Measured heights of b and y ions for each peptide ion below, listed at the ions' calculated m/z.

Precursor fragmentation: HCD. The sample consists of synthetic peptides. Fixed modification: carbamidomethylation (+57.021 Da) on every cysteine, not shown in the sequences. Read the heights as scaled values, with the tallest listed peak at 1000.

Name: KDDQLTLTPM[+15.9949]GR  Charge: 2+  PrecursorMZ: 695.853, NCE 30
175.12(70) (y1)|232.14(70) (y2)|244.13(250) (b2)|359.16(450) (b3)|379.18(20) (y3)|476.23(680) (y4)|487.21(120) (b4)|577.28(570) (y5)|
600.30(320) (b5)|690.36(500) (y6)|701.35(180) (b6)|791.41(1000) (y7)|814.43(190) (b7)|904.49(390) (y8)|915.48(280) (b8)|1032.55(210) (y9)|
1147.58(190) (y10)|1262.60(180) (y11)

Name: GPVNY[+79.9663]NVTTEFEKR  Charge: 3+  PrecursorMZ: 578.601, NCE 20
155.08(200) (b2)|175.12(30) (y1)|254.15(140) (b3)|290.17(50) (y4(2+))|303.21(90) (y2)|368.19(20) (b4)|405.21(30) (y6(2+))|455.74(90) (y7(2+))|
562.29(60) (y9(2+))|683.81(110) (y10(2+))|708.37(60) (y5)|725.27(60) (b6)|740.83(1000) (y11(2+))|790.36(470) (y12(2+))|809.42(130) (y6)|824.33(60) (b7)|
910.46(50) (y7)|925.38(20) (b8)

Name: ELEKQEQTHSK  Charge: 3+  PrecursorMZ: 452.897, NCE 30
147.11(232) (y1)|186.11(72) (y3(2+))|234.14(696) (y2)|236.63(43) (y4(2+))|243.13(130) (b2)|300.66(43) (y5(2+))|365.18(43) (y6(2+))|371.20(565) (y3)|
429.21(217) (y7(2+))|472.25(1000) (y4)|493.26(898) (y8(2+))|557.78(739) (y9(2+))|562.27(58) (b9(2+))|600.31(391) (y5)|605.79(319) (b10(2+))|614.32(377) (y10(2+))|
729.35(391) (y6)|757.37(43) (b6)|857.41(377) (y7)